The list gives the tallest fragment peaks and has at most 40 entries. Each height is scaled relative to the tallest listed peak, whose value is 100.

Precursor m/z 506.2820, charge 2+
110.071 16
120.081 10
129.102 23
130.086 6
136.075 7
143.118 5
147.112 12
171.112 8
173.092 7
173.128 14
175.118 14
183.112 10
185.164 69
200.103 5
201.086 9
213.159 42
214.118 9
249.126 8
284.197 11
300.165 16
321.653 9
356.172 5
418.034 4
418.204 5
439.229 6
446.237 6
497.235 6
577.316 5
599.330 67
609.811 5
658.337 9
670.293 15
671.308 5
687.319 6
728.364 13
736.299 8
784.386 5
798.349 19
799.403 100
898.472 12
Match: IVAEPQAQR, almost certain, 99%
Calculated mass: 1010.5509 Da
Error: -1.4 ppm
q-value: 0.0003
Observed mass: 1010.549 Da
Order not shown by the fragments: P5-Q8
Peak labels:
m/z 175.12: y1 +R
m/z 599.33: y5
m/z 300.17: y5++
m/z 728.36: y6 +E
m/z 799.40: y7 +A
m/z 898.47: y8 +V
m/z 213.16: b2 +IV
m/z 284.20: b3 +A
m/z 356.17: y6-NH3++
m/z 185.16: a2
m/z 143.12: int(VA-CO)
m/z 171.11: int(VA)
m/z 173.09: int(AE-CO)
m/z 200.10: int(QA)
m/z 201.09: int(AE)

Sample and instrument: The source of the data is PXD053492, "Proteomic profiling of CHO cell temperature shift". Organism: Cricetulus griseus. Sample details: strain: CHO-K1 (monoclonal antibody producing); material: cells; medium: SFM-II; treatment: temperature shift to 31 °C. Protease for the digest: trypsin. Spectra from Orbitrap Eclipse, fragmentation method HCD.